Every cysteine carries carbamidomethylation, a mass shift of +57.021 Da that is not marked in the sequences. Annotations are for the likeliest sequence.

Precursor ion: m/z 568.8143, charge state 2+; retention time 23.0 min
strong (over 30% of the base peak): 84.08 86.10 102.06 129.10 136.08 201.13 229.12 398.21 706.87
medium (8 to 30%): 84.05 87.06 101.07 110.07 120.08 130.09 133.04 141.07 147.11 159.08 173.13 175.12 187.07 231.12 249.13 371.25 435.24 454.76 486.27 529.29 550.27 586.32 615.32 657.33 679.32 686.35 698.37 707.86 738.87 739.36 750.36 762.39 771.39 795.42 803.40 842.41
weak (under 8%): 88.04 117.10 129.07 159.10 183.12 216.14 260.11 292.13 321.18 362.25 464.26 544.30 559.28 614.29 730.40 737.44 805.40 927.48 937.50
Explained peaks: 175.12 = y1; 321.18 = y5²⁺; 698.37 = y6; 795.42 = y7; 398.21 = y7²⁺; 454.76 = y8²⁺; 229.12 = b2; 762.39 = b7; 486.27 = y4-H2O; 201.13 = a2; 84.05 = immonium E-H2O; 86.10 = immonium L/I; 88.04 = immonium D; 102.06 = immonium E; 110.07 = immonium H
ID: IDLPGHESLR
P(correct): 99%
Molecular formula: C49H81N15O16
Error: +13.6 ppm
Bond coverage: 6 of 9
Protein: Signal recognition particle receptor subunit beta (SRPRB, Q9Y5M8)
Protein positions: 116-125
Organism: Homo sapiens
Peptide ends: one end was not made by the enzyme
Stretches of unproven order: I1-D2, H6-E7, S8-L9

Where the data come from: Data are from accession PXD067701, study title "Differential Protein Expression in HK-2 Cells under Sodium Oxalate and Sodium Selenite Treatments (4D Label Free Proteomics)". This one is from Homo sapiens. Sample conditions: strain: HK-2; material: cells. Proteins were proteolysed with trypsin. The mass spectrometer used was Q Exactive, with HCD as the fragmentation method.